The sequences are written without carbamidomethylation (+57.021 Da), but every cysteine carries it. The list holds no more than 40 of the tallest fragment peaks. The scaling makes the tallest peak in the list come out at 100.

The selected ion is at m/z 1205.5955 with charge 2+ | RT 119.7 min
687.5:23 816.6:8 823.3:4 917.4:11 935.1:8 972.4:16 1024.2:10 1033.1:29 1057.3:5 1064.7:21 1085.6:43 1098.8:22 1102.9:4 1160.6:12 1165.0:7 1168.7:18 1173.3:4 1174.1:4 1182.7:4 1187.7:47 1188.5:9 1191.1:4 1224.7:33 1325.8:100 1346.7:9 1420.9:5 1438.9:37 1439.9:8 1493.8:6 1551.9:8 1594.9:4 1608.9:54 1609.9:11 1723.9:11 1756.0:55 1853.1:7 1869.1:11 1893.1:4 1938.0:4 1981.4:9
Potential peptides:
- VDMPVIFGLLTCM[+15.9949]TEEQALAR 99%
Elemental formula: C104H172N26O33S3
Calculated mass: 2409.1742 Da
Mass error: +0.9 ppm
Bonds covered: 14 of 20
Residues the ladder does not order: V1-D2, P4-V5, Q17-R21
Fragment annotation: 687.5 = y6; 816.6 = y7; 917.4 = y8; 935.1 = y16^2; 972.4 = b9; 1024.2 = y18-H2O^2; 1033.1 = y18^2; 1064.7 = y9; 1085.6 = b10; 1098.8 = y19^2; 1168.7 = b11-H2O; 1224.7 = y10; 1325.8 = y11; 1346.7 = b12; 1420.9 = y12-H2O; 1438.9 = y12; 1439.9 = y12+i; 1493.8 = b13; 1551.9 = y13; 1594.9 = b14; 1608.9 = y14; 1609.9 = y14+i; 1723.9 = b15; 1756.0 = y15; 1853.1 = b16; 1869.1 = y16

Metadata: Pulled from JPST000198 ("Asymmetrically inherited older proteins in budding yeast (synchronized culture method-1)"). The specimen is from Saccharomyces cerevisiae. The sample: material: mother cells; treatment: alpha-factor synchronization; time: one cell cycle after G1 release; fraction: fraction 2. Enzymatic digestion was performed using trypsin. The measurements were made on LTQ Orbitrap. Expect fragment mass errors of up to 0.5 m/z.